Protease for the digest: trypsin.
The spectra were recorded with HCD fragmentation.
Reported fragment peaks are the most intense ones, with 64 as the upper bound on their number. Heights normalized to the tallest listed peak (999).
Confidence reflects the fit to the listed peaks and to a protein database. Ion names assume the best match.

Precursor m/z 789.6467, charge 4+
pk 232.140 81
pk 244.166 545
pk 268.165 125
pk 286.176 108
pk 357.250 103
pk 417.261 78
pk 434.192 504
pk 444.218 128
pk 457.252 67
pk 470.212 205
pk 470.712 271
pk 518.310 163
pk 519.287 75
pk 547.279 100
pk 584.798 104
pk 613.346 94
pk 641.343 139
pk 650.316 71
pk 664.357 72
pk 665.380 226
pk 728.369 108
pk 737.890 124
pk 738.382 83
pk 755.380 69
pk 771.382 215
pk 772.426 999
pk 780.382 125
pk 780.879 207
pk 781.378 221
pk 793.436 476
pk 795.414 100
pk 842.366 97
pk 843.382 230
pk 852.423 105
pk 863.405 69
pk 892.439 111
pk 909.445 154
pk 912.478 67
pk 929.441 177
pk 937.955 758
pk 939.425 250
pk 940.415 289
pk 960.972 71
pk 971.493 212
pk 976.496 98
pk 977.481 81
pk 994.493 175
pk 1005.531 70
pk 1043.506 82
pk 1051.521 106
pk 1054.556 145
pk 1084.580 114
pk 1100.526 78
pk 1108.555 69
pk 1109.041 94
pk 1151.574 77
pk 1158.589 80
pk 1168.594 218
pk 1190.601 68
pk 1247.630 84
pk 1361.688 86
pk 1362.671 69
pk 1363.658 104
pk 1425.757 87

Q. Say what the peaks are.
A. 417.26 b3+, 518.31 b4+, 584.80 b9++, 613.35 y5+, 641.34 b10++, 665.38 b5+, 728.37 y6+, 737.89 y12++, 793.44 b6+, 795.41 y13++, 852.42 y14++, 909.45 y15++, 929.44 y16-NH3++, 937.96 y16++, 971.49 y8+, 994.49 y17++, 1051.52 y18++, 1054.56 b8+, 1084.58 y9+, 1108.56 y19++, 1151.57 b9-NH3+, 1168.59 b9+, 1247.63 y10+, 1361.69 y11+

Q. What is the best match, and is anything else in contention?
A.
- RLFTFQFNNLGNNDINYIKDDTSHIR [0.99]